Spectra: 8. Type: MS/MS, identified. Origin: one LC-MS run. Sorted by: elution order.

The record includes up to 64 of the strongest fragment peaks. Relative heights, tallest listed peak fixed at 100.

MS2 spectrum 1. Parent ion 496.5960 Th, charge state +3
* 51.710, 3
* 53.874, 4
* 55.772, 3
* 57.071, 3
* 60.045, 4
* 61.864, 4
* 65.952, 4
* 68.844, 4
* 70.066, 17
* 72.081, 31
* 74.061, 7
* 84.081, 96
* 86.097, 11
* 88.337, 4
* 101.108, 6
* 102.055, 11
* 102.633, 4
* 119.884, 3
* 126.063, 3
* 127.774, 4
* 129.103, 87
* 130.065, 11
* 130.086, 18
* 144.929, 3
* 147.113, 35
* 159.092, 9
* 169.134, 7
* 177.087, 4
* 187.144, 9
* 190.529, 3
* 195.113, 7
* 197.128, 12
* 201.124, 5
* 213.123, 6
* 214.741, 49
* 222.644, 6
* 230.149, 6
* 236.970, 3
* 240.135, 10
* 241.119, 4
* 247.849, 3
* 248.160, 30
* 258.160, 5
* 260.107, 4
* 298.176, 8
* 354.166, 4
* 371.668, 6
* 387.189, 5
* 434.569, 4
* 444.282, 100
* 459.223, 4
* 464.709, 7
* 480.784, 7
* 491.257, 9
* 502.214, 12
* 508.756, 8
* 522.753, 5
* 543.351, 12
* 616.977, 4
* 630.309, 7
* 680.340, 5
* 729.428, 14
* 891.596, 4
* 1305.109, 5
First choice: KEEDKEWVPVTK, 99%
PTMs: none
Backbone bonds with an ion: 9 of 11
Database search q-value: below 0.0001
Peak assignments: 444.282 (y4), 84.081 (imm K-17), 129.103 (y1-18), 147.113 (y1), 72.081 (imm V), 248.160 (y2), 130.086 (y1-17), 70.066 (imm P), 729.428 (y6), 543.351 (y5), 197.128 (VP internal), 502.214 (b4), 102.055 (imm E), 240.135 (b2-18), 159.092 (imm W), 298.176 (PVT internal), 464.709 (b7-17^2), 630.309 (b5), 74.061 (y1^2), 169.134 (VP-28 internal), 230.149 (a2), 222.644 (y4^2), 371.668 (b6-17^2), 101.108 (a1), 387.189 (b3), 680.340 (y11^2), 522.753 (b8^2), 201.124 (VT internal), 241.119 (b2-17)

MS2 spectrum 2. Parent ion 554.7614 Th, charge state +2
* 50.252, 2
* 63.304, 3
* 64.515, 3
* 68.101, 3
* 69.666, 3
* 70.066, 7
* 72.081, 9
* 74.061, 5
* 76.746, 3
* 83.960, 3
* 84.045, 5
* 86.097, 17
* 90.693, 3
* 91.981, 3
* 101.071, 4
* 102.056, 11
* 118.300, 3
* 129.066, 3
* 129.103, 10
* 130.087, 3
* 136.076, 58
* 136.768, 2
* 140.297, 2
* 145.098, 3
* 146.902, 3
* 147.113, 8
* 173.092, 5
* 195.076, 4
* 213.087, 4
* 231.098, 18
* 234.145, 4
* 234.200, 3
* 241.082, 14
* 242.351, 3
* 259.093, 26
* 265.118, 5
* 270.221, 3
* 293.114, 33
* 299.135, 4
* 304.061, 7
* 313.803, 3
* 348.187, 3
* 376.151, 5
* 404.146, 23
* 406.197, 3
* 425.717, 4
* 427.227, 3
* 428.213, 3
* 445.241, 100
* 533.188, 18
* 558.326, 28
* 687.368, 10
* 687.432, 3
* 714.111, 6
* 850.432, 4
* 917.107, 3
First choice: EEYEIPNSK, 99%
PTMs: none
Backbone bonds with an ion: 7 of 8
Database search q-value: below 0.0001
Peak assignments: 445.241 (y4), 136.076 (imm Y), 293.114 (EY internal), 558.326 (y5), 259.093 (b2), 404.146 (b3-18), 533.188 (b4-18), 231.098 (a2), 86.097 (imm L/I), 241.082 (b2-18), 102.056 (a1), 129.103 (y1-18), 687.368 (y6), 147.113 (y1), 70.066 (imm P), 265.118 (EY-28 internal), 84.045 (imm E-18), 850.432 (y7), 425.717 (y7^2), 234.145 (y2), 299.135 (PNS internal), 428.213 (y4-17), 348.187 (y3), 130.087 (y1-17), 427.227 (y4-18), 406.197 (YEI internal)

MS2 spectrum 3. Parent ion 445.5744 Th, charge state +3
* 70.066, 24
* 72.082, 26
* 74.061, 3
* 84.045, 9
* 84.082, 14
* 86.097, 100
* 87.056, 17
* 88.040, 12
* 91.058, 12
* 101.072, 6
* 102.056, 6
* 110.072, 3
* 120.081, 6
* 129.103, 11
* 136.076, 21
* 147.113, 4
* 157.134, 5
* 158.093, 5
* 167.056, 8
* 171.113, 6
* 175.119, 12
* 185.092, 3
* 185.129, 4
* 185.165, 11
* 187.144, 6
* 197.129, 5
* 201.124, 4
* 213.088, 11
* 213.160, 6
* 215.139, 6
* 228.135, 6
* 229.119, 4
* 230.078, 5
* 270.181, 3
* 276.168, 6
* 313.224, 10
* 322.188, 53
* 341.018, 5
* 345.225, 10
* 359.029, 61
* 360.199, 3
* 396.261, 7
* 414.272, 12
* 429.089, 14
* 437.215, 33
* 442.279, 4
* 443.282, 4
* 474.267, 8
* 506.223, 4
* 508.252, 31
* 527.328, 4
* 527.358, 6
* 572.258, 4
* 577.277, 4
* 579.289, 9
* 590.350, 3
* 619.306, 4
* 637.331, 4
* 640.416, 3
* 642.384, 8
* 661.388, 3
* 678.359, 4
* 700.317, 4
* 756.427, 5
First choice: KAITIDNAADFR, 99%
PTMs: none
Backbone bonds with an ion: 9 of 11
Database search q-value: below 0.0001
Peak assignments: 86.097 (imm L/I), 322.188 (y2), 437.215 (y3), 508.252 (y4), 87.056 (imm N), 84.082 (imm K-17), 88.040 (imm D), 175.119 (y1), 414.272 (b4), 313.224 (b3), 579.289 (y5), 642.384 (b6), 396.261 (b4-18), 120.081 (imm F), 187.144 (IT-28 internal), 527.358 (b5), 215.139 (IT internal), 756.427 (b7), 230.078 (DN internal), 157.134 (AI-28 internal), 158.093 (y1-17), 197.129 (IT-18 internal), 201.124 (ID-28 internal), 185.129 (AI internal), 229.119 (ID internal), 74.061 (imm T)

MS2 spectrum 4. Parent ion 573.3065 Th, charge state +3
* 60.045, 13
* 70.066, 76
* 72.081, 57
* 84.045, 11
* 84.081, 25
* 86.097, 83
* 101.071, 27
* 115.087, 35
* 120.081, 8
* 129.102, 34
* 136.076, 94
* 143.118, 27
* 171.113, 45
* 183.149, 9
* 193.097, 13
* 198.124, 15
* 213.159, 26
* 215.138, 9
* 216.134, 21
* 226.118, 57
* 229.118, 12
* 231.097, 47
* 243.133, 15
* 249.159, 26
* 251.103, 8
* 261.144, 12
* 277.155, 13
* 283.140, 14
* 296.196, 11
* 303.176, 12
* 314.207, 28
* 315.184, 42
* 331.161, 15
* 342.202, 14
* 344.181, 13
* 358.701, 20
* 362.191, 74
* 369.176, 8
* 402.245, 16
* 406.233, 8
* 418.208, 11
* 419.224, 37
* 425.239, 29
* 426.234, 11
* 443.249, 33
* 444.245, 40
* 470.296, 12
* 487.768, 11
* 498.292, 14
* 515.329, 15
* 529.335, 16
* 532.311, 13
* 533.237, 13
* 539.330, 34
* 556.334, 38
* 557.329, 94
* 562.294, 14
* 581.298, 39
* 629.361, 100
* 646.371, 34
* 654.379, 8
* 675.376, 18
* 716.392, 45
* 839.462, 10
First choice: SKDILPQGYSPLGGTGK, 99%
PTMs: none
Backbone bonds with an ion: 10 of 16
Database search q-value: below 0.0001
Peak assignments: 629.361 (y7), 557.329 (b5), 136.076 (imm Y), 86.097 (imm L/I), 70.066 (imm P), 226.118 (PQ internal), 716.392 (y8), 171.113 (LG internal), 315.184 (y7^2), 444.245 (b4), 581.298 (y12^2), 419.224 (y5), 129.102 (y1-18), 143.118 (LG-28 internal), 101.071 (imm Q), 84.081 (imm K-17), 216.134 (b2), 358.701 (y8^2), 529.335 (a5), 331.161 (b3), 198.124 (b2-18), 283.140 (PQG internal), 342.202 (DIL internal), 60.045 (a1), 532.311 (y6), 533.237 (PQGYS internal), 229.118 (DI internal), 470.296 (KDIL internal), 84.045 (imm Q-17), 426.234 (b4-18), 839.462 (b8), 654.379 (b6), 251.103 (YS internal)

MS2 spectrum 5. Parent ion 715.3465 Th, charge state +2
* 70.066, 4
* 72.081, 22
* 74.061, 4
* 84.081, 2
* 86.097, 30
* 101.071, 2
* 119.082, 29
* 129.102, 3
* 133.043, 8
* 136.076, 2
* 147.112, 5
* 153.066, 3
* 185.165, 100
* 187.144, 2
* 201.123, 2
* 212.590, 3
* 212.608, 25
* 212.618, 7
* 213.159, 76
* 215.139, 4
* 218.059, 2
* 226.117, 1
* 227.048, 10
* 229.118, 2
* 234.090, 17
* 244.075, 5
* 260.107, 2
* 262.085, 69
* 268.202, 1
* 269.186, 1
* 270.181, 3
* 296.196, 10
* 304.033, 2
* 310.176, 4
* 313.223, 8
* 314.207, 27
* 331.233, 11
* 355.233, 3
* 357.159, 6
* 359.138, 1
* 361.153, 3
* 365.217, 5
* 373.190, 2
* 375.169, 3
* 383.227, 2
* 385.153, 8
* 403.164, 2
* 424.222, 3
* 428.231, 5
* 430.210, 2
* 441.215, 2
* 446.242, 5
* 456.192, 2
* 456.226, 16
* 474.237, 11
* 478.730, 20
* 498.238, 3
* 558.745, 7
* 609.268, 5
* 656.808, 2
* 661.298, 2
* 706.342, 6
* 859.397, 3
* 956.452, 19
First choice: VITC(cam)PPTYGMYK, 99%
PTMs: carbamidomethylation on C4
Backbone bonds with an ion: 9 of 11
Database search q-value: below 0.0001
Peak assignments: 185.165 (a2), 213.159 (b2), 262.085 (TC(cam) internal), 86.097 (imm L/I), 314.207 (b3), 72.081 (imm V), 478.730 (y8^2), 956.452 (y8), 234.090 (TC(cam)-28 internal), 456.226 (b4-18), 474.237 (b4), 296.196 (b3-18), 133.043 (imm C(cam)), 558.745 (y9^2), 357.159 (ITC(cam)-18 internal), 706.342 (parent-18^2), 446.242 (a4), 147.112 (y1), 244.075 (TC(cam)-18 internal), 609.268 (y10^2), 215.139 (IT internal), 70.066 (imm P), 74.061 (imm T), 310.176 (y2), 859.397 (y7), 129.102 (y1-18), 498.238 (y4), 375.169 (ITC(cam) internal), 456.192 (TC(cam)PP internal), 656.808 (y11-18^2), 136.076 (imm Y), 187.144 (IT-28 internal), 661.298 (y5), 84.081 (imm K-17), 441.215 (y3), 359.138 (TC(cam)P internal)

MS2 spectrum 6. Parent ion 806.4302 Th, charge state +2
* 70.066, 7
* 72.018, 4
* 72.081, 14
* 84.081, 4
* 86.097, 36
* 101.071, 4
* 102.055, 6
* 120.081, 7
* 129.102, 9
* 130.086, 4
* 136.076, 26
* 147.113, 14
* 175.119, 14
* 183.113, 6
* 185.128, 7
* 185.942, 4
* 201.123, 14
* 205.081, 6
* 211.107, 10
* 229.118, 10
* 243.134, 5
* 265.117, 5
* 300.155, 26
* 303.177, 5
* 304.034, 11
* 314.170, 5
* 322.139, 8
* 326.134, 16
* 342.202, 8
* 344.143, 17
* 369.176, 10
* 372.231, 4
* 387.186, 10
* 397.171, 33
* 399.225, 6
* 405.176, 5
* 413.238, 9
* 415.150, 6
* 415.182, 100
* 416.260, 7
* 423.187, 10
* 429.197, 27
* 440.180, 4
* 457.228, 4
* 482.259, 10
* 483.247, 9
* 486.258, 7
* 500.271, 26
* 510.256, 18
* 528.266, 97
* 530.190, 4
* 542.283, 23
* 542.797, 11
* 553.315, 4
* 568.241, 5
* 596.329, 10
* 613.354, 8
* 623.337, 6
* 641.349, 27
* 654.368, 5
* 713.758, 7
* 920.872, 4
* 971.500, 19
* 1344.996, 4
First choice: EVDAILPGYTHLQR, 99%
PTMs: none
Backbone bonds with an ion: 10 of 13
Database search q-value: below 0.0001
Peak assignments: 415.182 (b4), 528.266 (b5), 86.097 (imm L/I), 397.171 (b4-18), 641.349 (b6), 136.076 (imm Y), 500.271 (a5), 300.155 (DAI internal), 971.500 (y8), 510.256 (b5-18), 344.143 (b3), 326.134 (b3-18), 72.081 (imm V), 175.119 (y1), 201.123 (a2), 542.797 (y9^2), 229.118 (b2), 211.107 (b2-18), 387.186 (a4), 413.238 (DAIL internal), 613.354 (a6), 322.139 (GYT internal), 486.258 (y8^2), 416.260 (y3), 70.066 (imm P), 185.128 (AI internal), 102.055 (a1), 623.337 (b6-18), 399.225 (VDAI internal), 654.368 (y5), 303.177 (y2), 265.117 (YT internal), 101.071 (imm Q), 553.315 (y4)

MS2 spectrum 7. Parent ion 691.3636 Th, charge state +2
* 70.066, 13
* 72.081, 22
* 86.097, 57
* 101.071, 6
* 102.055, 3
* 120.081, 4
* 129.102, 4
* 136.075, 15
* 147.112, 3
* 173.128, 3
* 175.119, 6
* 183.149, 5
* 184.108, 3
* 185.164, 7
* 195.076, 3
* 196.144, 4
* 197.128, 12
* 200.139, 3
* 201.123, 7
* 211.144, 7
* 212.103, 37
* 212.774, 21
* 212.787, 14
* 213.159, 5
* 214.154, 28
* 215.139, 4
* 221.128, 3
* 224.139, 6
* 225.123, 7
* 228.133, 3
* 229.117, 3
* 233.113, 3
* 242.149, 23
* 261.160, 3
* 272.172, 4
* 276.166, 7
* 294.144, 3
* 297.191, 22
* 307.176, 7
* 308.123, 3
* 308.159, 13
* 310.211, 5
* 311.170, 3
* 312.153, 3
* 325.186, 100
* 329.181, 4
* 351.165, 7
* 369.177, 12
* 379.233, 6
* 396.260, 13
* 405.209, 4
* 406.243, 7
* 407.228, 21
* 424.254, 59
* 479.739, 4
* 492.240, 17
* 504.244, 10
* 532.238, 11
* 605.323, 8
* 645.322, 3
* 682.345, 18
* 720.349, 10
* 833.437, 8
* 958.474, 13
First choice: NPLVPVTNEGWR, 90%
PTMs: none
Backbone bonds with an ion: 4 of 11
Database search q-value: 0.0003
Peak assignments: 325.186 (b3), 424.254 (b4), 86.097 (imm L/I), 212.103 (b2), 72.081 (imm V), 297.191 (a3), 407.228 (b4-17), 958.474 (y8), 308.159 (b3-17), 70.066 (imm P), 396.260 (a4), 197.128 (VP internal), 406.243 (b4-18), 211.144 (PL internal), 307.176 (b3-18), 185.164 (LV-28 internal), 201.123 (VT internal), 175.119 (y1), 213.159 (LV internal), 183.149 (PL-28 internal), 310.211 (PLV internal), 479.739 (y8^2), 195.076 (b2-17), 102.055 (imm E), 184.108 (a2), 173.128 (VT-28 internal)
Likely interfering peptide: QLSGYLDISETR (2+, m/z 691.35): 242.149 (b2), 276.166 (y2), 329.181 (b3), 405.209 (y3), 492.240 (y4), 605.323 (y5), 720.349 (y6), 833.437 (y7)

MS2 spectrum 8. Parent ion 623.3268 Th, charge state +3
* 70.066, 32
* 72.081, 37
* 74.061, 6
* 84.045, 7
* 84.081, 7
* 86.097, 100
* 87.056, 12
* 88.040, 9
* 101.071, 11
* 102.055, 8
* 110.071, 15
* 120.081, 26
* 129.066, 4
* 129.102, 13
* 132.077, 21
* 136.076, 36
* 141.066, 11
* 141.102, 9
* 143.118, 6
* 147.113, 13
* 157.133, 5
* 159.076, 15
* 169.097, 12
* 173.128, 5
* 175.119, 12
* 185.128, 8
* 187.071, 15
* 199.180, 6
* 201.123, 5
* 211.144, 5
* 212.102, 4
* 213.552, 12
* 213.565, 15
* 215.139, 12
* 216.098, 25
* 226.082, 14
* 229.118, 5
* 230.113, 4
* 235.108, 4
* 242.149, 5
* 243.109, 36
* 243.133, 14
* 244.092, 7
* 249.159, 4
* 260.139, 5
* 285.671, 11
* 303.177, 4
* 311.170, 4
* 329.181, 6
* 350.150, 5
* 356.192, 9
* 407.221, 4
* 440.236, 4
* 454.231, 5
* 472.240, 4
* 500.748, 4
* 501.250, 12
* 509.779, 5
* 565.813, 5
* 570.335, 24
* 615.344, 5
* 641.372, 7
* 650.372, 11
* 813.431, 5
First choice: NQLETQILDYPIHQR, 99%
PTMs: none
Backbone bonds with an ion: 7 of 14
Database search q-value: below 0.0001
Peak assignments: 86.097 (imm L/I), 136.076 (imm Y), 243.109 (b2), 70.066 (imm P), 110.071 (imm H), 226.082 (b2-17), 87.056 (a1), 175.119 (y1), 650.372 (y5), 101.071 (imm Q), 88.040 (imm D), 356.192 (b3), 102.055 (imm E), 84.045 (imm E-18), 74.061 (imm T), 813.431 (y6), 303.177 (y2), 407.221 (y6^2), 440.236 (y3), 472.240 (QLET internal)

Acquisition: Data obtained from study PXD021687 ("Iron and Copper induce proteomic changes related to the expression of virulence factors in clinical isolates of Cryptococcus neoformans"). Sampled organism(s): Cryptococcus neoformans VNI. Recorded for this sample: strain: clinical isolate 2807 (VNI); material: cytoplasmic protein extract of yeast cells; medium: minimal medium. Peptides were produced with trypsin as the protease. MS instrument: Q Exactive HF.